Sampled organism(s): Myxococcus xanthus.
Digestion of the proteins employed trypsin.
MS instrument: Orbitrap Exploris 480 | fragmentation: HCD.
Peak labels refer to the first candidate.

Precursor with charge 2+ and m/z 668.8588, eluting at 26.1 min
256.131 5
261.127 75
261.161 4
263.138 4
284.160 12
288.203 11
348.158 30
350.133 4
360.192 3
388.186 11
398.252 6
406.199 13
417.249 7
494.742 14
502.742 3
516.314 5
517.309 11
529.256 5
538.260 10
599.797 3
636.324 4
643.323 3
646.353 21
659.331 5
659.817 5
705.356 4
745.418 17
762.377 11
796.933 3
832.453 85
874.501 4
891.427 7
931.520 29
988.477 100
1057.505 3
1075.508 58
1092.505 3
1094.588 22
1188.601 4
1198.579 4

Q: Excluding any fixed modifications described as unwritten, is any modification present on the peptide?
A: No, there is none to report.

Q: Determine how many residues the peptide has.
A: Length: 12 residues.

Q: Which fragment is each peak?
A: 388.186 [b(3)-H2O], 406.199 [b(3)], 517.309 [y(5)], 646.353 [y(6)], 745.418 [y(7)], 832.453 [y(8)], 931.520 [y(9)], 1094.588 [y(10)]

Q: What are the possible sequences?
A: ELYVSVESLAAR
Probability: 0.99
Not ruled out: none
Looks chimeric with: M[+15.9949]LSPEDMVELR (2+), giving 261.127 [b(2)], 288.203 [y(2)], 348.158 [b(3)], 417.249 [y(3)], 516.314 [y(4)], 762.377 [y(6)], 891.427 [y(7)], 988.477 [y(8)], 1075.508 [y(9)], 1188.601 [y(10)]